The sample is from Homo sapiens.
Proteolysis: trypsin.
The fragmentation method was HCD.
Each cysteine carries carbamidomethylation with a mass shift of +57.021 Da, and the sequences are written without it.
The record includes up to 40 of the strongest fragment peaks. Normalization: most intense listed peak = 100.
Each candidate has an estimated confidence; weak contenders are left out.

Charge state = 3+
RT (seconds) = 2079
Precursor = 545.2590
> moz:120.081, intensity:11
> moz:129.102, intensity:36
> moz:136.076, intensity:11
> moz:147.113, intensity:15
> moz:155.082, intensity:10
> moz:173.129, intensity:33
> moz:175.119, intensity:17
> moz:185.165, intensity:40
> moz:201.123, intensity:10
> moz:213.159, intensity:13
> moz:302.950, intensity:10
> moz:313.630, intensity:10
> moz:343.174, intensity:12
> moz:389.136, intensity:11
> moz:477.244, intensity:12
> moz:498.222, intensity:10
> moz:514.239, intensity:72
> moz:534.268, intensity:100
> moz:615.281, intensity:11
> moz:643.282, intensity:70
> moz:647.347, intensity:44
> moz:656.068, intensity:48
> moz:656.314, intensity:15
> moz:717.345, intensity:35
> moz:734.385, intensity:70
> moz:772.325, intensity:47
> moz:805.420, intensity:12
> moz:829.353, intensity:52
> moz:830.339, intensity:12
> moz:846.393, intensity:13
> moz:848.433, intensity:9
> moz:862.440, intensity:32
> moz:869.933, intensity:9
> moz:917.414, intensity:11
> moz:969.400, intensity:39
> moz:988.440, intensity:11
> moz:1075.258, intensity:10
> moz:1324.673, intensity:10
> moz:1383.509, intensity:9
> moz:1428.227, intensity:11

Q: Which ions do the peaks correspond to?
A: 147.113 -> y1+, 477.244 -> y4+, 534.268 -> y5+, 647.347 -> y6+, 734.385 -> y7+, 805.420 -> y8+, 862.440 -> y9+, 343.174 -> b3+, 514.239 -> b5+, 643.282 -> b6+, 772.325 -> b7+, 829.353 -> b8+, 129.102 -> y1-H2O+, 313.630 -> b6-NH3++, 969.400 -> b10-H2O+, 173.129 -> int SL-CO, 201.123 -> int SL

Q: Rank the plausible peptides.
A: RADNGEEGASLGSGWK - 99%